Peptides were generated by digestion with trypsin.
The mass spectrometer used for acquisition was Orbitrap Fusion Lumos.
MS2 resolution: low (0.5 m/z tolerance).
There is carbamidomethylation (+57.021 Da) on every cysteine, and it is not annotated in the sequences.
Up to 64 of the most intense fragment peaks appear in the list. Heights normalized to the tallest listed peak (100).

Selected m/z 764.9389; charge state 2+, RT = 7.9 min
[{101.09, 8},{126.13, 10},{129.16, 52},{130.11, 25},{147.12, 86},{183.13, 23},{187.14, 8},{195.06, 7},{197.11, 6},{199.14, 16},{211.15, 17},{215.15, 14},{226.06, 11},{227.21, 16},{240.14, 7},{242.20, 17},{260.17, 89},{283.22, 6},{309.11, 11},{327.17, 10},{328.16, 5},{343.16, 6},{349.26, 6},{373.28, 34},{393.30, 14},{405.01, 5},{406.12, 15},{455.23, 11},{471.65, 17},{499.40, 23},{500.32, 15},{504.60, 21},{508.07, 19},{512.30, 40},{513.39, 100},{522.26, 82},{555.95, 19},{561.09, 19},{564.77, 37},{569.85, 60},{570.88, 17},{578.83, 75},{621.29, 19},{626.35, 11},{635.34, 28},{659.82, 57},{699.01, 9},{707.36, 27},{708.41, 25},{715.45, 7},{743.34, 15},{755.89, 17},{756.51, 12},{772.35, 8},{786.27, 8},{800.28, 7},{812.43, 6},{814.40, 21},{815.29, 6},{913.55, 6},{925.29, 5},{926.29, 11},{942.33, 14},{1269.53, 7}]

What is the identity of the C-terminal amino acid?
Residue: lysine (K).

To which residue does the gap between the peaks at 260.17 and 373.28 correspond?
The residue matching the gap of 113.11 is leucine or isoleucine (L/I), residue mass 113.08.

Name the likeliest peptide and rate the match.
DKVRDEAQTLILK
Conf.: near certain

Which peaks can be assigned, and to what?
260.17	y2
147.12	y1
522.26	b9^2
578.83	b10^2
129.16	y1-H2O
373.28	y3
635.34	b11^2
707.36	y12^2
499.40	b4
814.40	b7
242.20	y2-H2O
755.89	parent-H2O^2
227.21	b2-NH3
743.34	b6
942.33	b8
226.06	b2-H2O
715.45	y6
1269.53	b11
815.29	b7 M+1
343.16	b3
349.26	y6-H2O^2
925.29	b8-NH3

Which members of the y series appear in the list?
y1, y2, y3, y6 and y12.